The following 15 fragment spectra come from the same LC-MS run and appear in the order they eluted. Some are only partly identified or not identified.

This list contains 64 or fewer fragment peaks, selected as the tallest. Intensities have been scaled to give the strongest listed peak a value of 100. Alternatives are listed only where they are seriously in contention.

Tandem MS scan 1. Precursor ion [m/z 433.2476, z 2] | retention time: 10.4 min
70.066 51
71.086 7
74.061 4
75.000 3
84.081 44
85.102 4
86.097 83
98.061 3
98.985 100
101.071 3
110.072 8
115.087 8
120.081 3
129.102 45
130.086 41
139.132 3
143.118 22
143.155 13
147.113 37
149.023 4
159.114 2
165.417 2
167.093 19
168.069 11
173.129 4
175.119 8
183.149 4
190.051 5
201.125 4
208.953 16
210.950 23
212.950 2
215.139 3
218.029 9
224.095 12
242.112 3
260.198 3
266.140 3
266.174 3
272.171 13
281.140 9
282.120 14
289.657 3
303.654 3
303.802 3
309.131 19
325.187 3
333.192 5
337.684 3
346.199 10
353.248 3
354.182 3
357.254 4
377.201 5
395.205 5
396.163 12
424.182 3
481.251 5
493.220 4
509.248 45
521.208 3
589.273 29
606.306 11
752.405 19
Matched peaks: 147.113: y1 | 260.198: y2 | 357.254: y3 | 333.192: y5^2 | 752.405: y6 | 201.125: b2 | 395.205: b3 | 509.248: b4 | 606.306: b5 | 303.654: b5^2 | 129.102: y1-18 | 130.086: y1-17 | 589.273: b5-17 | 173.129: a2 | 481.251: a4 | 282.120: internal SH(cam) | 309.131: internal H(cam)N | 325.187: internal NPL | 396.163: internal SH(cam)N | 493.220: internal SH(cam)NP | 70.066: immonium P | 84.081: immonium K-17 | 86.097: immonium L/I | 110.072: immonium H
Interpretation: LSH(cam)NPLK - 90%
Formula: C38H64N12O11; Mass error: -1.3 ppm; Cleavages seen: 6 of 6; Species: Mus musculus

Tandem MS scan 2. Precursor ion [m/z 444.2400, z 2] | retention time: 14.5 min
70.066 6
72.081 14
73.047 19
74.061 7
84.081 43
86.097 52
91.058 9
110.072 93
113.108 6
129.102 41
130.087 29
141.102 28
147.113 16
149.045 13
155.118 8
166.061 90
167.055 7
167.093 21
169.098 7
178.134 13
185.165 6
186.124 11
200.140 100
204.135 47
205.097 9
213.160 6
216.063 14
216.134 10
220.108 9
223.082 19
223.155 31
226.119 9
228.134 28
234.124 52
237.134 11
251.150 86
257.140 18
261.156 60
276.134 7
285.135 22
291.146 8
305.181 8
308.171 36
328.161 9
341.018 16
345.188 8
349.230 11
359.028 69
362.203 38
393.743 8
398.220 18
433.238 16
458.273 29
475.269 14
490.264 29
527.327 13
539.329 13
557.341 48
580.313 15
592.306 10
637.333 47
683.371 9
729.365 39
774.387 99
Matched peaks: nothing assigned
Interpretation: no reliable match

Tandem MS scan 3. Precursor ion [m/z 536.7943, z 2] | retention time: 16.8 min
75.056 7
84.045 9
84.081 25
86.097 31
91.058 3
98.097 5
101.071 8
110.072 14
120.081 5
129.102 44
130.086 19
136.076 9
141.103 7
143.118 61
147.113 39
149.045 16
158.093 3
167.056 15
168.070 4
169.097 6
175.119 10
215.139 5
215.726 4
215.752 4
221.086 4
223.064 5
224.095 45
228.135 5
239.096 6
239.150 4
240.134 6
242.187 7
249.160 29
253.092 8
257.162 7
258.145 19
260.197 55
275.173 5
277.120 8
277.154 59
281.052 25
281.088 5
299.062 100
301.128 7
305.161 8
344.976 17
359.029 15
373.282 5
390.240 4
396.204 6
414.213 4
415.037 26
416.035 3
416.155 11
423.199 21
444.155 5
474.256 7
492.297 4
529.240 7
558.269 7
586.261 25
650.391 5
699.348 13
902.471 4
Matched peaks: 147.113: y1 | 275.173: y2 | 650.391: y5 | 902.471: y7 | 423.199: b3 | 586.261: b4 | 699.348: b5 | 129.102: y1-18 | 130.086: y1-17 | 257.162: y2-18 | 143.118: a1 | 258.145: a2 | 558.269: a4 | 414.213: internal HYI | 416.155: internal DHY | 529.240: internal DHYI | 84.045: immonium Q-17 | 84.081: immonium K-17 | 86.097: immonium L/I | 101.071: immonium Q | 110.072: immonium H | 136.076: immonium Y
Interpretation: (cam)-IDHYIVQK - 80%; or IDH(cam)YIVQK - 5%
The site of the modification is ambiguous.
Species: Mus musculus

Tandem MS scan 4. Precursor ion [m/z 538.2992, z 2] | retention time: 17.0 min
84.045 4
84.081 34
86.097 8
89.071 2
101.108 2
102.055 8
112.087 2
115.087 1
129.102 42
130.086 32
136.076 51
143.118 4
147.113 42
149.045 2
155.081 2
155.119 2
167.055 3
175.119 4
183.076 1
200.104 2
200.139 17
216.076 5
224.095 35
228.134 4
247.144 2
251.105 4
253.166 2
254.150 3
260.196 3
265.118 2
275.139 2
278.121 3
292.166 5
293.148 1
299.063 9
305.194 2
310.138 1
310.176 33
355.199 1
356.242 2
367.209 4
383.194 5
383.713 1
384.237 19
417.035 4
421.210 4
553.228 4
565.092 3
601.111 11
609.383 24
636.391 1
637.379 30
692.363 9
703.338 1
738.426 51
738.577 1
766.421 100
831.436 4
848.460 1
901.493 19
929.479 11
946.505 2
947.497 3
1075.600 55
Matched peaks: 147.113: y1 | 310.176: y2 | 692.363: y6 | 848.460: y7 | 228.134: b2 | 384.237: b3 | 637.379: b6 | 766.421: b7 | 383.713: b7^2 | 929.479: b8 | 129.102: y1-18 | 130.086: y1-17 | 292.166: y2-18 | 293.148: y2-17 | 421.210: y3-18 | 831.436: y7-17 | 367.209: b3-17 | 200.139: a2 | 356.242: a3 | 609.383: a6 | 738.426: a7 | 901.493: a8 | 155.081: internal PG | 254.150: internal PGV | 383.194: internal PGVE | 84.045: immonium E-18 | 84.081: immonium K-17 | 86.097: immonium L/I | 101.108: immonium K | 102.055: immonium E | 112.087: immonium R-17 | 136.076: immonium Y
Interpretation: (cam)-GLRPGVEYK - 60%

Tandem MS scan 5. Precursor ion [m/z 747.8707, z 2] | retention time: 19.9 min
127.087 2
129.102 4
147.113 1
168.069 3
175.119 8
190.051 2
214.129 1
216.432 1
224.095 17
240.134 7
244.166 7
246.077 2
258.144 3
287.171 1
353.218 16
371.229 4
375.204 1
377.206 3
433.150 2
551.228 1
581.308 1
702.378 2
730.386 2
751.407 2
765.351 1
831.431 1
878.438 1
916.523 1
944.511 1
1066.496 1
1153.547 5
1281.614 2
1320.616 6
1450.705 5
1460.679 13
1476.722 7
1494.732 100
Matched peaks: 175.119: y1 | 551.228: y4 | 765.351: y6 | 878.438: y7 | 1153.547: y10 | 1281.614: y11 | 214.129: b1 | 730.386: b6 | 831.431: b7 | 944.511: b8 | 1320.616: b11 | 433.150: y3-17 | 916.523: a8 | 1494.732: prec
Interpretation: (cam)-RQSTSLTLTC(cam)DR - 40%

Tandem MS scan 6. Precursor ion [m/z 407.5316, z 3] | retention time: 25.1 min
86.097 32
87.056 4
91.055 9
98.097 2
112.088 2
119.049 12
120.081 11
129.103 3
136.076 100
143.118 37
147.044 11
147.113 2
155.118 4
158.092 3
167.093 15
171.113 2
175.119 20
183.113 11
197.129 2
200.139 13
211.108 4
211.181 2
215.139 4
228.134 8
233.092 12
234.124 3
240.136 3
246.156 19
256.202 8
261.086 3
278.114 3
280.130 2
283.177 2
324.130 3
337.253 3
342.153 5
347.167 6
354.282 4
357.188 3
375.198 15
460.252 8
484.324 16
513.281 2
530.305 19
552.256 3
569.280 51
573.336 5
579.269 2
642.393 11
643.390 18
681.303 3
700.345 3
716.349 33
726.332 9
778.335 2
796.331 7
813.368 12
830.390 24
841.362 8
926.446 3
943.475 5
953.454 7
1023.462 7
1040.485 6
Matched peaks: 175.119: y1 | 246.156: y2 | 375.198: y3 | 569.280: y4 | 716.349: y5 | 830.390: y6 | 943.475: y7 | 278.114: b2 | 158.092: y1-17 | 357.188: y3-18 | 552.256: y4-17 | 813.368: y6-17 | 926.446: y7-17 | 1040.485: y8-17 | 261.086: b2-17 | 200.139: internal NL-28 | 228.134: internal NL | 324.130: internal H(cam)E | 86.097: immonium L/I | 87.056: immonium N | 112.088: immonium R-17 | 120.081: immonium F | 136.076: immonium Y
Interpretation: YNLNFH(cam)EAR - 75%

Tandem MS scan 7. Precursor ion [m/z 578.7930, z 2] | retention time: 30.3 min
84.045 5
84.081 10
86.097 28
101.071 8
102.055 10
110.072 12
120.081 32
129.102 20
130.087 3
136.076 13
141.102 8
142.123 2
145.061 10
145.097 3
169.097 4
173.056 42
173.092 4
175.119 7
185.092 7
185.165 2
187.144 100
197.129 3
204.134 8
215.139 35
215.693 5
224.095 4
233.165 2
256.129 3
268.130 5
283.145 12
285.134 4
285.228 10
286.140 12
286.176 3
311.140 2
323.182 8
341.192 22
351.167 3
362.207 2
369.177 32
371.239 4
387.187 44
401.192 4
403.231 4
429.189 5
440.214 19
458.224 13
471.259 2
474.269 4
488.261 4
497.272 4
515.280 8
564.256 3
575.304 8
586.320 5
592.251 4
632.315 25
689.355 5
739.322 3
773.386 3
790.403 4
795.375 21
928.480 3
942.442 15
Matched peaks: 341.192: y2 | 488.261: y3 | 632.315: y5 | 795.375: y6 | 942.442: y7 | 215.139: b2 | 362.207: b3 | 129.102: y1-18 | 130.087: y1-17 | 323.182: y2-18 | 197.129: b2-18 | 187.144: a2 | 145.061: internal GS | 283.145: internal FY-28 | 311.140: internal FY | 429.189: internal SFH(cam) | 84.081: immonium K-17 | 86.097: immonium L/I | 110.072: immonium H | 120.081: immonium F | 136.076: immonium Y
Interpretation: TLFYGSFH(cam)K - 75%

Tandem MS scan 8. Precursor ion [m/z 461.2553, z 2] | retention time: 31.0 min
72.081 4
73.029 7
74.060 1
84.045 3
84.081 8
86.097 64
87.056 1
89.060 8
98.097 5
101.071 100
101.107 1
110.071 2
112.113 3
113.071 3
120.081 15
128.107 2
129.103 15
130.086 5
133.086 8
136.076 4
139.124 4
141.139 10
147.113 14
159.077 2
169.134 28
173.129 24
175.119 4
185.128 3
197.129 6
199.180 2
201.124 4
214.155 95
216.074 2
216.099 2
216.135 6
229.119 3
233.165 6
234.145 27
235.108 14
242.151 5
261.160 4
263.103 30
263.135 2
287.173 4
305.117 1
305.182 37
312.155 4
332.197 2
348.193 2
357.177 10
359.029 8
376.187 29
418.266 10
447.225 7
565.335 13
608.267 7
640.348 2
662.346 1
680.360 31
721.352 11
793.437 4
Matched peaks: 147.113: y1 | 234.145: y2 | 305.182: y3 | 418.266: y4 | 565.335: y5 | 680.360: y6 | 242.151: b2 | 357.177: b3 | 129.103: y1-18 | 130.086: y1-17 | 216.135: y2-18 | 287.173: y3-18 | 201.124: y4-17^2 | 662.346: y6-18 | 101.071: a1 | 214.155: a2 | 159.077: internal AS | 185.128: internal IA | 229.119: internal LD | 233.165: internal FI-28 | 235.108: internal DF-28 | 261.160: internal FI | 263.103: internal DF | 332.197: internal FIA | 376.187: internal LDF | 447.225: internal DFIA | 84.081: immonium K-17 | 86.097: immonium L/I | 101.107: immonium K | 120.081: immonium F
Interpretation: (cam)-ALDFIASK - 75%

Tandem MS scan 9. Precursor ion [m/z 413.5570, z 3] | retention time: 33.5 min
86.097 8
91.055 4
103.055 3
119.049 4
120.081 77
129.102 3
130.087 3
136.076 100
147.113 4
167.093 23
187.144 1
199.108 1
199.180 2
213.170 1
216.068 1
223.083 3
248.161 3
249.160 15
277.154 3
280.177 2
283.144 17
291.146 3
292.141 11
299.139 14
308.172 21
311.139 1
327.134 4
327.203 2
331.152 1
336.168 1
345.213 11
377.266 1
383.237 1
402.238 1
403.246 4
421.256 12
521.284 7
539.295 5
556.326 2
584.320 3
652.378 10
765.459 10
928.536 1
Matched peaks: 147.113: y1 | 248.161: y2 | 345.213: y3 | 539.295: y4 | 652.378: y5 | 765.459: y6 | 383.237: y6^2 | 928.536: y7 | 311.139: b2 | 129.102: y1-18 | 130.087: y1-17 | 327.203: y3-18 | 521.284: y4-18 | 283.144: a2 | 199.108: internal PT | 249.160: internal YL-28 | 277.154: internal YL | 280.177: internal IH(cam)-28 | 292.141: internal H(cam)P | 299.139: internal YY-28 | 308.172: internal IH(cam) | 327.134: internal YY | 421.256: internal LIH(cam) | 584.320: internal YLIH(cam) | 86.097: immonium L/I | 120.081: immonium F | 136.076: immonium Y
Interpretation: FYYLIH(cam)PTK - 75%

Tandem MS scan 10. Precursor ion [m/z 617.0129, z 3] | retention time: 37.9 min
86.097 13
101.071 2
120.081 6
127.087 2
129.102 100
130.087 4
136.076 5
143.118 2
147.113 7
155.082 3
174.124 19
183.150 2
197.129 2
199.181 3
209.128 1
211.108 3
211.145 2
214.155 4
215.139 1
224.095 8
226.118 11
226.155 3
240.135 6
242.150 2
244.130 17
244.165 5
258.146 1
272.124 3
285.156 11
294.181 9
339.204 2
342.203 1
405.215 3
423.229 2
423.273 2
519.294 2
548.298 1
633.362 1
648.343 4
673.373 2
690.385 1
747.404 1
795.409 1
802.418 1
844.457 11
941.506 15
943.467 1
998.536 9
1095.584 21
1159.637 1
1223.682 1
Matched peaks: 147.113: y1 | 294.181: y2 | 423.229: y3 | 633.362: y5 | 690.385: y6 | 747.404: y7 | 844.457: y8 | 941.506: y9 | 998.536: y10 | 1095.584: y11 | 548.298: y11^2 | 1223.682: y12 | 285.156: b2 | 1159.637: b11 | 130.087: y1-17 | 405.215: y3-18 | 129.102: a1 | 127.087: internal PG-28 | 155.082: internal PG | 183.150: internal PI-28 | 211.145: internal PI | 214.155: internal QI-28 | 226.155: internal KP | 242.150: internal QI | 244.130: internal DK | 342.203: internal ILD | 519.294: internal PPGGPI | 86.097: immonium L/I | 101.071: immonium Q | 120.081: immonium F
Interpretation: (cam)-VQILDKPGPPGGPIEFK - 75%

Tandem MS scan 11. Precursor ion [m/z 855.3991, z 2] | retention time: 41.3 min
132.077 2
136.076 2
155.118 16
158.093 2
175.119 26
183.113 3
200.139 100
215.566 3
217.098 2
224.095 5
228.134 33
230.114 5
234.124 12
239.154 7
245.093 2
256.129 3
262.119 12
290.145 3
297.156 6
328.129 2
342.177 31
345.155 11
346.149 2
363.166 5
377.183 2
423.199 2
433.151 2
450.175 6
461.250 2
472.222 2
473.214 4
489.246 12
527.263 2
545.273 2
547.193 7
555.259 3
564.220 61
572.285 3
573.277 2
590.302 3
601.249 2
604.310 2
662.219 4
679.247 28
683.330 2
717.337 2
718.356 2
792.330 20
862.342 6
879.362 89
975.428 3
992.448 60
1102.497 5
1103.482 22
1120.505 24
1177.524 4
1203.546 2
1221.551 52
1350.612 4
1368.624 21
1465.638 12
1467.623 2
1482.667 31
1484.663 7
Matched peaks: 175.119: y1 | 290.145: y2 | 450.175: y3 | 564.220: y4 | 679.247: y5 | 792.330: y6 | 879.362: y7 | 992.448: y8 | 1120.505: y9 | 1221.551: y10 | 1368.624: y11 | 1482.667: y12 | 228.134: b2 | 342.177: b3 | 489.246: b4 | 718.356: b6 | 158.093: y1-17 | 433.151: y3-17 | 547.193: y4-17 | 662.219: y5-17 | 862.342: y7-17 | 975.428: y8-17 | 1102.497: y9-18 | 1103.482: y9-17 | 1203.546: y10-18 | 1350.612: y11-18 | 1465.638: y12-17 | 472.222: b4-17 | 572.285: b5-18 | 200.139: a2 | 461.250: a4 | 230.114: internal TQ | 234.124: internal NF-28 | 262.119: internal NF | 345.155: internal NFT-18 | 363.166: internal NFT | 377.183: internal FTQ
Interpretation: (cam)-GINFTQLSIDNC(cam)DR - 65%

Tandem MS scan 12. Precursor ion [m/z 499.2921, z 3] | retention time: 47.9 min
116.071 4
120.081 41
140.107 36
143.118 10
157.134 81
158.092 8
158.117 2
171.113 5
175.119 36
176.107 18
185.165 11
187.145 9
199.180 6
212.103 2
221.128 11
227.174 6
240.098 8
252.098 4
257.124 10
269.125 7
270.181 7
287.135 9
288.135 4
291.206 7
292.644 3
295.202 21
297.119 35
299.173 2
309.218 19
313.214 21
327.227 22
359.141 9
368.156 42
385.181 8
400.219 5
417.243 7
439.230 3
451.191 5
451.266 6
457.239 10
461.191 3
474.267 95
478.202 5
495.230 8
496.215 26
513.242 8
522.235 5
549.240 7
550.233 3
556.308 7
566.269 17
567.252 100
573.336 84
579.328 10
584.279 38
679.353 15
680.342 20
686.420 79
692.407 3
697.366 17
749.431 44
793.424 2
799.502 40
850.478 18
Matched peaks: 175.119: y1 | 417.243: y3 | 474.267: y4 | 573.336: y5 | 686.420: y6 | 799.502: y7 | 257.124: b2 | 385.181: b4 | 513.242: b5 | 584.279: b6 | 697.366: b7 | 287.135: y2-17 | 400.219: y3-17 | 457.239: y4-17 | 556.308: y5-17 | 240.098: b2-17 | 297.119: b3-17 | 368.156: b4-17 | 495.230: b5-18 | 496.215: b5-17 | 566.269: b6-18 | 567.252: b6-17 | 679.353: b7-18 | 680.342: b7-17 | 793.424: b8-17 | 158.092: a1 | 143.118: internal GL-28 | 171.113: internal GL | 199.180: internal LI-28 | 227.174: internal LI | 270.181: internal LVG
Interpretation: (cam)-QAGAQALILVGLER - 30%

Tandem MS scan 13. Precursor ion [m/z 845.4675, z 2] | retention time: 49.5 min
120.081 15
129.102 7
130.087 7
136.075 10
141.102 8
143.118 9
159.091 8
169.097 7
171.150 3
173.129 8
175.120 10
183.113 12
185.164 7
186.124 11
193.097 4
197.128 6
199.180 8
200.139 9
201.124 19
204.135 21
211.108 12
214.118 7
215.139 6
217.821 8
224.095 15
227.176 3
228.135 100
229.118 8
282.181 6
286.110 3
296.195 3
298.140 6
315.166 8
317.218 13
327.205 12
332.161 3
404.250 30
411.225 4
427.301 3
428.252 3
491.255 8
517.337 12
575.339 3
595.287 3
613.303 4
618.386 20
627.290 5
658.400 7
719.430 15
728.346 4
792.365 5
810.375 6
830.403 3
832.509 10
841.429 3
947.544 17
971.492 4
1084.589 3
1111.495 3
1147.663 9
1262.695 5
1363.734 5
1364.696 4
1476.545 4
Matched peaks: nothing assigned
Interpretation: not identified

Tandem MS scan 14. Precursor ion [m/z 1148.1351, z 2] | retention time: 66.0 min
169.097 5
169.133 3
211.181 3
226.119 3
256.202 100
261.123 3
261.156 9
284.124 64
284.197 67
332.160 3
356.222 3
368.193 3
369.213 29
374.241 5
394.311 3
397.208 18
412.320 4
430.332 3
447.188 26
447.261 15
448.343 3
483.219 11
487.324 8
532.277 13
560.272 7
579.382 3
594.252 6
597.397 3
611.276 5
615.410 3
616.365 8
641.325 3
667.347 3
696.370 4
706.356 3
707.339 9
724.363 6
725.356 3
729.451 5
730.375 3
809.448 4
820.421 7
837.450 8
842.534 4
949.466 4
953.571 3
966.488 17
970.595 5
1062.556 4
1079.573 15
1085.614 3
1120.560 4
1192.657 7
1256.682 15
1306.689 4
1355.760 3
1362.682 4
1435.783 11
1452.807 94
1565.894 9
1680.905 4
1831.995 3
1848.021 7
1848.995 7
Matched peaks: 261.156: y2 | 374.241: y3 | 487.324: y4 | 616.365: y5 | 729.451: y6 | 842.534: y7 | 970.595: y8 | 1085.614: y9 | 1256.682: y11 | 1355.760: y12 | 1452.807: y13 | 1565.894: y14 | 1680.905: y15 | 1848.995: y17 | 284.197: b2 | 447.261: b3 | 730.375: b6 | 953.571: y8-17 | 1435.783: y13-17 | 1831.995: y17-17 | 256.202: a2 | 169.097: internal PA | 261.123: internal YP | 284.124: internal PAD | 332.160: internal YPA | 368.193: internal PVGN | 397.208: internal PADI | 447.188: internal YPAD | 483.219: internal PVGND | 611.276: internal PVGNDQ
Interpretation: (cam)-LLYPADIPVGNDQLLELLNK - 75%

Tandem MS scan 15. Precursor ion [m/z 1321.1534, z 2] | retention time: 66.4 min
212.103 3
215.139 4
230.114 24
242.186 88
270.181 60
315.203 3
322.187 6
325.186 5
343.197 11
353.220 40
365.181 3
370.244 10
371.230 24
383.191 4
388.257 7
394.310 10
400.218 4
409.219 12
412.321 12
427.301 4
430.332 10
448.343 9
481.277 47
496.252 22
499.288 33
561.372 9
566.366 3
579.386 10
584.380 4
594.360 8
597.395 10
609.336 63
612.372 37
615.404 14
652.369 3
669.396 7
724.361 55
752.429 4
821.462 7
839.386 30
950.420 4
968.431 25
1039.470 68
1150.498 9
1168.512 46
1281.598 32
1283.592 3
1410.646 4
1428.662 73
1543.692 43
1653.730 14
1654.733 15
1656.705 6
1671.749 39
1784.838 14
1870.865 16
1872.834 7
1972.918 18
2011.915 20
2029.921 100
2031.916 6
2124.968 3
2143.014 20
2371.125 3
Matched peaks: 322.187: y2 | 409.219: y3 | 496.252: y4 | 609.336: y5 | 724.361: y6 | 839.386: y7 | 968.431: y8 | 1039.470: y9 | 1168.512: y10 | 1281.598: y11 | 1428.662: y12 | 1543.692: y13 | 1671.749: y14 | 1784.838: y15 | 1972.918: y17 | 2029.921: y18 | 2143.014: y19 | 270.181: b2 | 371.230: b3 | 499.288: b4 | 612.372: b5 | 669.396: b6 | 950.420: y8-18 | 1150.498: y10-18 | 1410.646: y12-18 | 1653.730: y14-18 | 1654.733: y14-17 | 2011.915: y18-18 | 353.220: b3-18 | 481.277: b4-18 | 594.360: b5-18 | 652.369: b6-17 | 752.429: b7-18 | 242.186: a2 | 584.380: a5 | 212.103: internal TQ-18 | 215.139: internal LT | 230.114: internal TQ | 325.186: internal LTQ-18 | 343.197: internal LTQ | 400.218: internal TQIG
Interpretation: (cam)-VLTQIGTSIQDFLEAEDDLSSFR - 70%

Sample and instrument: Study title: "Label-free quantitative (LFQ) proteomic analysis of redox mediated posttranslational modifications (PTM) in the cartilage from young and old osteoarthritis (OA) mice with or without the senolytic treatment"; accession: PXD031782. The sample originates from Mus musculus. Recorded for this sample: strain: C57BL/6; material: knee joint cartilage; health: osteoarthritis (anterior cruciate ligament transection). The sample was digested using trypsin. The experiment used Q Exactive HF as its mass spectrometer.